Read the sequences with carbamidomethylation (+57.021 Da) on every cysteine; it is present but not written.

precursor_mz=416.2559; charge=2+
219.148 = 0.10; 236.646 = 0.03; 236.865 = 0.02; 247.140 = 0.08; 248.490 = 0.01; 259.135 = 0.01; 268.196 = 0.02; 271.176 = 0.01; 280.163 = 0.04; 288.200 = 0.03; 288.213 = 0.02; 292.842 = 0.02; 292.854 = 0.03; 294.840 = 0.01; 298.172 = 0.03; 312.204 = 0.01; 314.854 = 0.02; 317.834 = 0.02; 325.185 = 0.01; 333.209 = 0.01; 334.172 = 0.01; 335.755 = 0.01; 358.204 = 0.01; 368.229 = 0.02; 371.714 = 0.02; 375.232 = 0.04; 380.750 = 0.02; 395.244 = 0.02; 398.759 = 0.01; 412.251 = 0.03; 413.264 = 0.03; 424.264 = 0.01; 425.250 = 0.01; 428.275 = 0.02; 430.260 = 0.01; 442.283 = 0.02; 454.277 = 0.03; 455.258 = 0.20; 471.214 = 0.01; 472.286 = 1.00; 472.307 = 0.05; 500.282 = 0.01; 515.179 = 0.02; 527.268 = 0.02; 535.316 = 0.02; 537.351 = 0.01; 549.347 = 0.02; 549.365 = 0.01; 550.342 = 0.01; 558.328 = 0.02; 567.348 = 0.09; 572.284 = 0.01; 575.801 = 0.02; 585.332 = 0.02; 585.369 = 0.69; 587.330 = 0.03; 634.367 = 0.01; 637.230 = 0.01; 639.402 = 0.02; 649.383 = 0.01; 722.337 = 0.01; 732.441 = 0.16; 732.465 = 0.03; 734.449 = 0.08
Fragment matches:
y2 +LR: 288.200
y3 +S: 375.232
y4 +P: 472.286
y4 2+: 236.646
y5 +L: 585.369
y6 +F: 732.441
b2 +VF: 247.140
y2-NH3: 271.176
y3-NH3: 358.204
y4-H2O: 454.277
y4-NH3: 455.258
y5-H2O: 567.348
a2: 219.148
int(LPS-H2O): 280.163
int(LPS): 298.172
Candidate sequences: {"VFLPSLR": 0.99}
Monoisotopic mass: 830.5014 Da
Precursor mass error: -5.0 ppm
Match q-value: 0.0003
Taxon: Caulobacter vibrioides
Neutral mass: 830.497 Da
Residues the ladder does not order: L6-R7

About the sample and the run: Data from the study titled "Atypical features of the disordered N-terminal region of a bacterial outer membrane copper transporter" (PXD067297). Sample origin: Caulobacter vibrioides NA1000. The protease here was trypsin. Spectrometer: timsTOF Pro.